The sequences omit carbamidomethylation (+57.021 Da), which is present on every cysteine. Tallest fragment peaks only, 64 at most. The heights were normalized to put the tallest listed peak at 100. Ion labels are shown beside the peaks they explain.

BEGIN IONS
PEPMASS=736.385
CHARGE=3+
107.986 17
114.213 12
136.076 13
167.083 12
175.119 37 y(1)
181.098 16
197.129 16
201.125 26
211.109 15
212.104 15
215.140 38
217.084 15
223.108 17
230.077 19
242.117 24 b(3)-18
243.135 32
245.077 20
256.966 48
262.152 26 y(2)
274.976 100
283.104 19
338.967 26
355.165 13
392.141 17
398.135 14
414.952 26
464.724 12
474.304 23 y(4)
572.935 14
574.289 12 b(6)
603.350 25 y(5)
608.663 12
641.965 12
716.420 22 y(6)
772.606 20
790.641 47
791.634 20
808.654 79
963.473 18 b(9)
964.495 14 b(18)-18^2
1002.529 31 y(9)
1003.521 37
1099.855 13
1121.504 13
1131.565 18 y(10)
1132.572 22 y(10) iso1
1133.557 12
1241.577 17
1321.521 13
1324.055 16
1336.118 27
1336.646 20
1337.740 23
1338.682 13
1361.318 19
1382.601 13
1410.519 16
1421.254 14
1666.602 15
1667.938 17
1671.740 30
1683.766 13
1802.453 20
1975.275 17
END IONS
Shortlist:
* ASTAKDEFLLEGNDIELVSR, 90%
Modifications: none | Chemical formula: C95H155N25O35 | Calculated monoisotopic mass: 2206.1117 Da | Explained intensity: 19% | Bond coverage: 9 of 19 | Protein match: Large ribosomal subunit protein uL6 (MGAL_10B005528, A0A8B6D5A0) | Residues: 167-186 | Order not fixed by the main ion series: A1-D6, E7-L9, G12-D14, L17-V18

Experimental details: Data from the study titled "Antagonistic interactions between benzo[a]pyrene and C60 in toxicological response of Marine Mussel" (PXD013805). Source species: Mytilus galloprovincialis. Marine mussels were exposed for 3 days to benzo[a]pyrene, fullerene (nC60) or mixtures of benzo[a]pyrene with 1 mg/L nC60, against a DMSO vehicle control, to study the interaction of the two contaminants. Label-free shotgun proteomics of digestive gland tissue (3 pooled mussels per replicate) was used alongside DNA damage biomarkers and chemical uptake measurements. The sample: material: digestive gland. Peptides were produced with trypsin as the protease. These spectra were measured on LTQ Orbitrap Velos.